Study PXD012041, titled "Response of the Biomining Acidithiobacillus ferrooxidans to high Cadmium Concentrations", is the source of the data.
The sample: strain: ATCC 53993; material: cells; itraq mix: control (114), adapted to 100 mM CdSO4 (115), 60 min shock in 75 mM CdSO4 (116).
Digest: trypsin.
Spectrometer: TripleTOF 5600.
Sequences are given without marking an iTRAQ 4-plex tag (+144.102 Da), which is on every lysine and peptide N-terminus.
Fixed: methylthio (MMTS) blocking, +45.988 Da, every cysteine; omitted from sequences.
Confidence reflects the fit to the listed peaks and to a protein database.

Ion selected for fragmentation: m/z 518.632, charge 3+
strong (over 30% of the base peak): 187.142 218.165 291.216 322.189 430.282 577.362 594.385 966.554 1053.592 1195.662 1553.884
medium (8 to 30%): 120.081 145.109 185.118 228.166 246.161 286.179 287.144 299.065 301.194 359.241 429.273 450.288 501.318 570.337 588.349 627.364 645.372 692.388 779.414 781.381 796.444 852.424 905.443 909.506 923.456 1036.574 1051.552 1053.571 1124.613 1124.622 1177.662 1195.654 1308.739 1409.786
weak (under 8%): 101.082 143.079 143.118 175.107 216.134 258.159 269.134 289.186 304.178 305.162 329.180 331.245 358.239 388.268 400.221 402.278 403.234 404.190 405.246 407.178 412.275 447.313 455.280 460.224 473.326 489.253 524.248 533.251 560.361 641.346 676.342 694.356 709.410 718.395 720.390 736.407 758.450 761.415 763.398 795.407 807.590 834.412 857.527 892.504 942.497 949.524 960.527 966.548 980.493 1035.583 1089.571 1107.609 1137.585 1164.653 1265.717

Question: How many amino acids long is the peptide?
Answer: 12 residues long.

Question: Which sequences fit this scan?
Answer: TLAASGISDFRK, near certain, 99%

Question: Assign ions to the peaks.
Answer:
imm(F) 120.08
tag ion 145.11
a1 218.17
b1 246.16
y3-NH3²⁺ 289.19
y1 291.22
internal FR 304.18
internal ASGI 329.18
a2 331.25
b2 359.24
a3 402.28
b3-H2O 412.28
b3 430.28
y2 447.31
b4 501.32
b5-H2O 570.34
y3-NH3 577.36
b5 588.35
y3 594.39
b6-H2O 627.36
b6 645.37
y4-NH3 692.39
y4 709.41
b7 758.45
y5-NH3 779.41
y5 796.44
y6-NH3 892.50
b9-H2O 942.50
y7-NH3 949.52
b9 960.53
y7 966.55
y8-H2O 1035.58
y8-NH3 1036.57
y8 1053.57
b10-H2O 1089.57
y9-NH3 1107.61
y9 1124.62
y10-H2O 1177.66
y10 1195.65
y11 1308.74
precursor 1553.88

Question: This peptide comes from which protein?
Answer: Enoyl-[acyl-carrier-protein] reductase [NADH] (DN052_06130, A0A2W1KJR0), residues 195 to 206.

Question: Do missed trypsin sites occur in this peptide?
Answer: 1, namely after R11.

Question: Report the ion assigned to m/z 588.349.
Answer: That peak, m/z 588.349, is b5: the first 5 residues (TLAAS), charge 1+.

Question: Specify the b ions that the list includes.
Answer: b1, b2, b3, b4, b5, b6, b7 and b9.